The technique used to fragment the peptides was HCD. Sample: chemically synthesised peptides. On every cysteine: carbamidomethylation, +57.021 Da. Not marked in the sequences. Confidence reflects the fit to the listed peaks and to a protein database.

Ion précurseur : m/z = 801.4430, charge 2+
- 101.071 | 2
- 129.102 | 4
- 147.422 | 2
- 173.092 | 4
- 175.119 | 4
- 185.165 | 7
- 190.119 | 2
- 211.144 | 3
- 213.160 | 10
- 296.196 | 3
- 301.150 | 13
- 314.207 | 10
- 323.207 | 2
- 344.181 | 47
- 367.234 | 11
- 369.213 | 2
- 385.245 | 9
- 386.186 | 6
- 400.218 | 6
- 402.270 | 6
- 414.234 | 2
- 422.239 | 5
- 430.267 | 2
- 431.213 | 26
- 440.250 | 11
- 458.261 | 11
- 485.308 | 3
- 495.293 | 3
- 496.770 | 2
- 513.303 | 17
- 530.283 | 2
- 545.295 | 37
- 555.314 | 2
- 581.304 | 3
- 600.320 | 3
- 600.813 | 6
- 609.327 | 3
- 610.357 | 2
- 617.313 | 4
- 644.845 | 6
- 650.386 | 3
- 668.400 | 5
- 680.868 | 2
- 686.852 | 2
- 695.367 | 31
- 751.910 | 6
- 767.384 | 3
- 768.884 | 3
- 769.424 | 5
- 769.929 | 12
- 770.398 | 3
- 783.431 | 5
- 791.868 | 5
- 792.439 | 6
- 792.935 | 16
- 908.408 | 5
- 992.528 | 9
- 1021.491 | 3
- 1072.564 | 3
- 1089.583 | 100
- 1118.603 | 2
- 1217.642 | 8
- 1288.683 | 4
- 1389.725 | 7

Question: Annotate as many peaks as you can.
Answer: y1 +R at 175.119, y5 at 581.304, y6 +W at 767.384, y8 +PK at 992.528, y8(2+) at 496.770, y9 +P at 1089.583, y9(2+) at 545.295, y10 +Q at 1217.642, y10(2+) at 609.327, y11 +A at 1288.683, y11(2+) at 644.845, y12 +T at 1389.725, y12(2+) at 695.367, y13(2+) +I at 751.910, b2 +VI at 213.160, b3 +T at 314.207, b4 +A at 385.245, b5 +Q at 513.303, b6 +P at 610.357, y9-17 at 1072.564, y10-18(2+) at 600.320, y10-17(2+) at 600.813, y12-17(2+) at 686.852, b3-18 at 296.196, b4-18 at 367.234, b5-18 at 495.293, a2 at 185.165, a5 at 485.308, precursor-18(2+) at 792.439, precursor-17(2+) at 792.935, int TA at 173.092, int TAQ at 301.150, int PPK at 323.207, int ITAQ at 414.234, imm Q at 101.071

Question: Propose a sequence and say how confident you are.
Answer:
- VITAQPPKWTGTFR: high

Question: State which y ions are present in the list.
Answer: y1, y5, y6, y8, y9, y10, y11, y12 and y13.

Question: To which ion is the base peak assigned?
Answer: Assignment for m/z 1089.583: y9, i.e. the last 9 residues (PPKWTGTFR), charge 1+.

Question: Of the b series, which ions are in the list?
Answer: b2, b3, b4, b5 and b6.

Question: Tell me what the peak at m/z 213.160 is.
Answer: m/z 213.160 is due to b2, that is, the first 2 residues (VI), charge 1+.